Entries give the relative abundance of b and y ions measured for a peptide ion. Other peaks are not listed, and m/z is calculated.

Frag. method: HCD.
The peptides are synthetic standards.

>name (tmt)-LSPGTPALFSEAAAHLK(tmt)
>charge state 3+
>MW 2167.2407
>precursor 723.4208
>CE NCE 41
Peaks
(313.713,17.00) (y3²⁺)
(343.254,39.99) (b1)
(349.232,3.00) (y4²⁺)
(376.276,100.00) (y1)
(420.269,3.00) (y6²⁺)
(430.286,70.02) (b2)
(489.360,83.01) (y2)
(527.339,3.00) (b3)
(584.361,32.01) (b4)
(626.419,36.01) (y3)
(685.408,95.02) (b5)
(697.456,17.00) (y4)
(768.493,10.00) (y5)
(782.461,3.00) (b6)
(839.530,6.00) (y6)
(853.498,74.02) (b7)
(966.582,26.00) (b8)
(968.573,6.00) (y7)
(1055.605,6.00) (y8)
(1113.651,4.00) (b9)
(1202.673,3.00) (y9)
$$$$

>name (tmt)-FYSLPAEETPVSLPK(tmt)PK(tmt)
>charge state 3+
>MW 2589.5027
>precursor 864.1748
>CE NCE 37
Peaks
(376.276,8.00) (y1)
(377.239,29.00) (b1)
(415.797,1.00) (y3²⁺)
(464.323,71.00) (y4²⁺)
(473.328,99.02) (y2)
(520.865,15.00) (y5²⁺)
(540.302,25.00) (b2)
(564.381,16.00) (y6²⁺)
(613.915,2.00) (y7²⁺)
(627.334,64.01) (b3)
(662.442,31.01) (y8²⁺)
(712.966,6.00) (y9²⁺)
(740.418,100.00) (b4)
(777.487,2.00) (y10²⁺)
(830.586,6.00) (y3)
(837.471,3.00) (b5)
(842.008,1.00) (y11²⁺)
(908.508,17.00) (b6)
(926.053,6.00) (y13²⁺)
(927.639,66.99) (y4)
(1037.551,16.00) (b7)
(1040.723,7.00) (y5)
(1059.598,2.00) (b15²⁺)
(1127.755,12.00) (y6)
(1166.593,13.00) (b8)
(1226.824,3.00) (y7)
(1267.641,15.00) (b9)
(1323.876,13.00) (y8)
(1424.924,1.00) (y9)
(1463.762,1.00) (b11)
(1550.794,1.00) (b12)
$$$$

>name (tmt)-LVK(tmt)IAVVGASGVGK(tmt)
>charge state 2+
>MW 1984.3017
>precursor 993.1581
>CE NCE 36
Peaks
(343.254,33.01) (b1)
(376.276,100.00) (y1)
(433.297,54.98) (y2)
(442.323,27.00) (b2)
(589.387,14.00) (y4)
(676.419,16.00) (y5)
(772.500,9.00) (y12²⁺)
(799.581,41.99) (b3)
(804.478,47.00) (y7)
(903.546,30.00) (y8)
(912.665,24.00) (b4)
(983.702,35.01) (b5)
(1002.615,18.01) (y9)
(1073.652,32.01) (y10)
(1082.770,37.01) (b6)
(1181.839,32.01) (b7)
(1186.736,23.00) (y11)
(1238.860,10.00) (b8)
(1309.897,17.00) (b9)
$$$$

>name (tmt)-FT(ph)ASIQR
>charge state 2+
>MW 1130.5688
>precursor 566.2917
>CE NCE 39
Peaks
(175.119,100.00) (y1)
(303.178,13.00) (y2)
(377.239,27.00) (b1)
(416.262,8.00) (y3)
(503.294,16.00) (y4)
(558.253,4.00) (b2)
(574.331,48.00) (y5)
(629.290,3.00) (b3)
(716.322,4.00) (b4)
$$$$

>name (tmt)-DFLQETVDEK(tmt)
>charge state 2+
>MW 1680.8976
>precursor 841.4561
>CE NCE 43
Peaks
(345.197,100.00) (b1)
(376.276,32.01) (y1)
(492.266,60.01) (b2)
(505.318,47.00) (y2)
(605.350,32.01) (b3)
(620.345,17.00) (y3)
(719.414,7.00) (y4)
(733.408,23.00) (b4)
(820.461,8.00) (y5)
(862.451,15.00) (b5)
(949.504,4.00) (y6)
(963.498,8.00) (b6)
(1062.567,2.00) (b7)
(1077.562,2.00) (y7)
(1177.594,5.00) (b8)
(1190.647,2.00) (y8)
$$$$

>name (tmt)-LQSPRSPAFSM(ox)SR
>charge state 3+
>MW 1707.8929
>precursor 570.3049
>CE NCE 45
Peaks
(175.119,100.00) (y1)
(262.151,29.00) (y2)
(343.254,50.98) (b1)
(406.253,36.01) (b5²⁺)
(449.769,9.00) (b6²⁺)
(471.313,64.99) (b2)
(496.218,3.00) (y4)
(498.295,8.00) (b7²⁺)
(533.814,38.99) (b8²⁺)
(558.345,70.02) (b3)
(607.348,20.00) (b9²⁺)
(650.864,14.00) (b10²⁺)
(655.398,6.00) (b4)
(724.382,4.00) (b11²⁺)
(1066.621,5.00) (b8)
$$$$

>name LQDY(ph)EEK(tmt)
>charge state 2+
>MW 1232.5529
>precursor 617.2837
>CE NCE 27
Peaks
(242.150,50.98) (b2)
(357.177,11.00) (b3)
(376.276,37.99) (y1)
(496.712,20.00) (y5²⁺)
(505.318,29.00) (y2)
(560.742,34.01) (y6²⁺)
(634.361,20.00) (y3)
(877.391,22.00) (y4)
(992.418,100.00) (y5)
$$$$

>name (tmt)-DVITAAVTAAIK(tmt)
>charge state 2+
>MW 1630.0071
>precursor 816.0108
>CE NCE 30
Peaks
(345.197,33.33) (b1)
(376.276,100.00) (y1)
(444.266,66.65) (b2)
(489.360,33.33) (y2)
(557.350,66.65) (b3)
(560.397,33.33) (y3)
(631.434,33.33) (y4)
(658.397,33.33) (b4)
(729.434,66.65) (b5)
(732.482,66.65) (y5)
(800.472,66.65) (b6)
(831.550,33.33) (y6)
(899.540,66.65) (b7)
(902.587,33.33) (y7)
(1074.672,66.65) (y9)
$$$$